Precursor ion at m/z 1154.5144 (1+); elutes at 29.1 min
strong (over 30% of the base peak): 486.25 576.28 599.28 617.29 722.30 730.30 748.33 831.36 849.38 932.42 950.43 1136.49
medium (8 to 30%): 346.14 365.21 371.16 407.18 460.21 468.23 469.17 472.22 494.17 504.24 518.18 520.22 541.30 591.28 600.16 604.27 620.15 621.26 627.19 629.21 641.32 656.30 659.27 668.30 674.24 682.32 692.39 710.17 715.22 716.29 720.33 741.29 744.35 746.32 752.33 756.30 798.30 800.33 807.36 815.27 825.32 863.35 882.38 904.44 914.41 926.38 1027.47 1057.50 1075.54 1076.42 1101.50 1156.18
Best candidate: EVKEMMTTW - 0.99
PTMs: none; Precursor mass error: -6.6 ppm; Observed mass: 1153.507 Da; Order not fixed by the main ion series: E1-V2
What each peak is:
407.18  y3
468.23  b4-H2O
486.25  b4
520.22  y4-H2O
599.28  b5-H2O
617.29  b5
720.33  a6
730.30  b6-H2O
748.33  b6
798.30  y6
831.36  b7-H2O
849.38  b7
926.38  y7
932.42  b8-H2O
950.43  b8
1136.49  p-H2O

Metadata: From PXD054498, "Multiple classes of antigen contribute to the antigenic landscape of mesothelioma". Source organism: Homo sapiens. The peptides went into the measurement without being digested by a protease. Source instrument: Bruker Daltonics timsTOF series.